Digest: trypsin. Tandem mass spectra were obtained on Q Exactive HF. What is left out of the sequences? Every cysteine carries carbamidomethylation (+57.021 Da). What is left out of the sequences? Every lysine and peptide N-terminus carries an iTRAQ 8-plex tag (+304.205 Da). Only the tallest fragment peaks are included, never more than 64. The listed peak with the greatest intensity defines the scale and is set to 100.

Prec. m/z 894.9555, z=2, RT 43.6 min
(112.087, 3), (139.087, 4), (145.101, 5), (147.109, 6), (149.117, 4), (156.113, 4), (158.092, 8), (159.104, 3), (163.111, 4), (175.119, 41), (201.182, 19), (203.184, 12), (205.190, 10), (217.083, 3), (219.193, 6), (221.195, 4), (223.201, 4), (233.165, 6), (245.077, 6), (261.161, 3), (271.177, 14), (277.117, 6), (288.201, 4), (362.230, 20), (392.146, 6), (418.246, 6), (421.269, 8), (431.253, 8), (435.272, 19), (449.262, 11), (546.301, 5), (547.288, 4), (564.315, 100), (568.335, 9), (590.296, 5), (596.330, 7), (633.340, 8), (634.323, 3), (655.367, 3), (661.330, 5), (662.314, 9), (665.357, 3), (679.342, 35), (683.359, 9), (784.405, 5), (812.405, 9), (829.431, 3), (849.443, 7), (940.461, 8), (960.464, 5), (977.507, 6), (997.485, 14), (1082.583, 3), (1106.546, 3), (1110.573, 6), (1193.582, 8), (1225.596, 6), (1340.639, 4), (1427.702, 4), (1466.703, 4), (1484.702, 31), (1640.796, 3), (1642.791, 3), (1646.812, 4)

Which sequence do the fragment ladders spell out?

A neutral mass of 1787.896 Da follows from the precursor at m/z 894.9555 with charge 2+.

y ladder from the C-terminus, baseline water + proton = 19.018:
y1 175.119: +156.101 = R
y2 288.201: +113.082 = L/I
y3 435.272: +147.071 = F
y4 564.315: +129.043 = E
y5 679.342: +115.027 = possibly D
y7 849.443: +170.101 = a gap that could be A + V, or G + L/I
y8 977.507: +128.064 = Q
y9 1106.546: +129.039 = E
y10 1193.582: +87.036 = S
y11 1340.639: +147.057 = F
From the last y ion up to MH+: 448.26 = a gap that could be G + S, after taking off the terminal +304.21

b series from the N-terminal end, starting value H+ (1.007):
b1 362.230: +361.223 = G with the terminal +304.21
b2 449.262: +87.032 = S
b3 596.330: +147.068 = F
b4 683.359: +87.029 = S
b5 812.405: +129.046 = E
b6 940.461: +128.056 = Q
b7 997.485: +57.024 = G
b8 1110.573: +113.088 = L/I
b9 1225.596: +115.023 = possibly D

Sequence with mass gaps: GSFSEQGL<gap 115.023>EFLR. L is written for L/I.

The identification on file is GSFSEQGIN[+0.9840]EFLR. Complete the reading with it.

- N[+0.9840]: calculated 115.027, observed 115.023
Peptide mass: 1787.900 Da (calculated).

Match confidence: secure
Peaks accounted for: 175.119 [y1 +R]; 288.201 [y2 +L]; 435.272 [y3 +F]; 564.315 [y4 +E]; 679.342 [y5 +N[+0.9840]]; 849.443 [y7 +GI]; 977.507 [y8 +Q]; 1106.546 [y9 +E]; 1193.582 [y10 +S]; 1340.639 [y11 +F]; 1427.702 [y12 +S]; 362.230 [b1 +G]; 449.262 [b2 +S]; 596.330 [b3 +F]; 683.359 [b4 +S]; 812.405 [b5 +E]; 940.461 [b6 +Q]; 997.485 [b7 +G]; 1110.573 [b8 +I]; 1225.596 [b9 +N[+0.9840]]; 158.092 [y1-NH3]; 271.177 [y2-NH3]; 418.246 [y3-NH3]; 546.301 [y4-H2O]; 547.288 [y4-NH3]; 661.330 [y5-H2O]; 662.314 [y5-NH3]; 960.464 [y8-NH3]; 431.253 [b2-H2O]; 665.357 [b4-H2O]; 1484.702 [b11-NH3]; 421.269 [a2]; 568.335 [a3]; 655.367 [a4]; 217.083 [int. SE]; 233.165 [int. FL-CO]; 245.077 [int. N[+0.9840]E]; 261.161 [int. FL]; 277.117 [int. EF]; 392.146 [int. N[+0.9840]EF]; 112.087 [imm. R-NH3]